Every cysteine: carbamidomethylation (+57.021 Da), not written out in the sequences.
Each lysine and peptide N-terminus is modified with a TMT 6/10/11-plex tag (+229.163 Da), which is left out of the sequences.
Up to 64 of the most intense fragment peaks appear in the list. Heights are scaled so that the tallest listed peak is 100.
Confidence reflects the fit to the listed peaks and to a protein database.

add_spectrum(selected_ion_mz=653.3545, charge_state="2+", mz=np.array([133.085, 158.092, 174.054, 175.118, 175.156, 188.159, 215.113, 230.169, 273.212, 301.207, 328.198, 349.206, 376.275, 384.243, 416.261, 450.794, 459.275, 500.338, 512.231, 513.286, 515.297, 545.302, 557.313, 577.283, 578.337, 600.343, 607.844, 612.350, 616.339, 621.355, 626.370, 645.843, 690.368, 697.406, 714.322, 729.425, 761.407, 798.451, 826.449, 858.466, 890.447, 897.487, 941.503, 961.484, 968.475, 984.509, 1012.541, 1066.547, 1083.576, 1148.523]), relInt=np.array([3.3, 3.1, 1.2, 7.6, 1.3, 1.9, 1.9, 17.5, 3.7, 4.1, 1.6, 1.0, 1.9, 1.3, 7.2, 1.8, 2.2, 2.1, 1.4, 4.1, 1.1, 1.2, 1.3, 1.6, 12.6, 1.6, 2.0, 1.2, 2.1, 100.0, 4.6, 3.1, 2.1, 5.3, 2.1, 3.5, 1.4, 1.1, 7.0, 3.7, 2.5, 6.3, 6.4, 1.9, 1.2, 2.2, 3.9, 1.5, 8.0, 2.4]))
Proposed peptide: AM(+15.99)EIAEALGR (confidence 0.99)
Modified residues: oxidation on M2 | Formula: C52[13C]4H97N14[15N]O18S | Mass error: -1.3 ppm | Share of listed intensity explained: 76% | Cleavages seen: 8 of 9 | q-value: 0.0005 | Neutral mass: 1304.694 Da | Stretches of unproven order: L8-G9
Fragment matches:
y1-NH3+	158.09
y1+	175.12
y2-NH3+	215.11
tag ion	230.17
a1+	273.21
b1+	301.21
y3-NH3+	328.20
b2-CH4SO+	384.24
y4+	416.26
b3-CH4SO+	513.29
y5+	545.30
b3+	577.28
y6+	616.34
p-CH4SO++	621.36
b4-CH4SO+	626.37
b4+	690.37
b5-CH4SO+	697.41
y7+	729.43
b5+	761.41
b6-CH4SO+	826.45
y8+	858.47
b6+	890.45
b7-CH4SO+	897.49
y9-CH4SO+	941.50
b7+	961.48

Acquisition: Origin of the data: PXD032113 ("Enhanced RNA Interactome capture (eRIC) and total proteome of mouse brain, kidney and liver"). The material is from Mus musculus. The sample: strain: C57BL/6J; genotype: wild type. The digestion used trypsin. What were the spectra measured on? Orbitrap Fusion Lumos.